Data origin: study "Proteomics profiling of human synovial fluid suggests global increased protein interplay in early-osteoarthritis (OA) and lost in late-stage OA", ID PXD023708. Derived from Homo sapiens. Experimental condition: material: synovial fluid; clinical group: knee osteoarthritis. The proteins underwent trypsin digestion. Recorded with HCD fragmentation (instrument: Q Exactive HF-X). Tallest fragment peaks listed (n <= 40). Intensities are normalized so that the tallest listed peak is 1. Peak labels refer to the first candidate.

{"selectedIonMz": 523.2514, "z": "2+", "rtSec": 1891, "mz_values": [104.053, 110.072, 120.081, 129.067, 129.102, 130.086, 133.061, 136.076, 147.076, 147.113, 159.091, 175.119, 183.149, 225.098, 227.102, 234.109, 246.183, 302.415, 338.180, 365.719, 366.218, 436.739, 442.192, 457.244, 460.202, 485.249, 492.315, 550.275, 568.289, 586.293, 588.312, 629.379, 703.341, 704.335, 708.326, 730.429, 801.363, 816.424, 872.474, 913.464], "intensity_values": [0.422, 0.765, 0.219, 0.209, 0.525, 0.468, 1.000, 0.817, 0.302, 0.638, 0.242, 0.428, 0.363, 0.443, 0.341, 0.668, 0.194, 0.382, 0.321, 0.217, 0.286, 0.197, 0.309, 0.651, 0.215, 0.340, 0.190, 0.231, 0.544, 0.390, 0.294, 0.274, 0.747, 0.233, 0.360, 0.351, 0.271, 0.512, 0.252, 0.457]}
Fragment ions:
* 133.06 = y1 +N
* 234.11 = y2 +T
* 460.20 = y4 +PE
* 708.33 = y6 +FT
* 225.10 = b2 +HS
* 338.18 = b3 +I
* 485.25 = b4 +F
* 586.29 = b5 +T
* 442.19 = y4-H2O
* 568.29 = b5-H2O
* 110.07 = immonium H
* 120.08 = immonium F
Assignment: HSIFTPETN (prob. 0.99)
PTMs: none
Chemical formula: C46H68N12O16
Monoisotopic mass: 1044.4876 Da
Mass error: +0.6 ppm
Intensity explained: 35%
Bond coverage: 6 of 8
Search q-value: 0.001
Protein: Plasminogen (PLG, P00747)
Position in protein: 513-521
Termini: one end was not made by the enzyme
Residues the ladder does not order: H1-S2, P6-E7